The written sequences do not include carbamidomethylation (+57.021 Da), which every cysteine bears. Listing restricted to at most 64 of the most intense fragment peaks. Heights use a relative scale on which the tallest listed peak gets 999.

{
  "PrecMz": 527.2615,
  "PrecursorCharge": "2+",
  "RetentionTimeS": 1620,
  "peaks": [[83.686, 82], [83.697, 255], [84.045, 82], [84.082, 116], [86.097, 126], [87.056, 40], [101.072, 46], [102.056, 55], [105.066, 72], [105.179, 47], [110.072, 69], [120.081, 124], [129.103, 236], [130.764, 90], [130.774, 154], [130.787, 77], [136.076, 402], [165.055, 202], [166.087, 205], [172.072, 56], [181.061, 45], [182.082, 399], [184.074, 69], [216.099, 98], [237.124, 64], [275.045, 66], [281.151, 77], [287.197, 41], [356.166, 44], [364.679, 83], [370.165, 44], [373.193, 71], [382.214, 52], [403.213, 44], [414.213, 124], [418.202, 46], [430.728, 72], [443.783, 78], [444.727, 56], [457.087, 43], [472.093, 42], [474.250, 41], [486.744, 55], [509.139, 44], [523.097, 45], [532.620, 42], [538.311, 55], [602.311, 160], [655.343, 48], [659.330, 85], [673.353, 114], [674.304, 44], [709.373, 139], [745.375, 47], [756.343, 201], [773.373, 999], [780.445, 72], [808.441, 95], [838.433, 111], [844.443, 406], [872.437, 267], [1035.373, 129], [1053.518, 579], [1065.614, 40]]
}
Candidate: VM[+15.9949]RAQGNVY - confident, 99%
PTMs: oxidation on M2
Chemical formula: C44H72N14O14S
Theoretical neutral mass: 1052.5073 Da
Mass error: +1.1 ppm
Residues whose order the peaks leave open: V1-R3
Fragment assignments: 182.082 y1 | 281.151 y2 | 403.213 b3 | 474.250 b4 | 602.311 b5 | 659.330 b6 | 773.373 b7 | 872.437 b8 | 538.311 b5-CH4SO | 709.373 b7-CH4SO | 756.343 b7-NH3 | 808.441 b8-CH4SO | 745.375 a7 | 844.443 a8 | 1053.518 p | 84.045 imm. Q-NH3 | 87.056 imm. N | 101.072 imm. Q | 136.076 imm. Y

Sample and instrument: The sample was sourced from Homo sapiens. The study profiles MHC class I-presented peptides of human induced pluripotent stem cells to find pluripotency-associated peptides that could serve as shared tumor-specific antigens. Three iPSC lines were analysed either untreated or after interferon gamma treatment to raise MHC-I levels, each in two technical injections. These are peptides measured without any protease digest. MS/MS acquired on Q Exactive HF.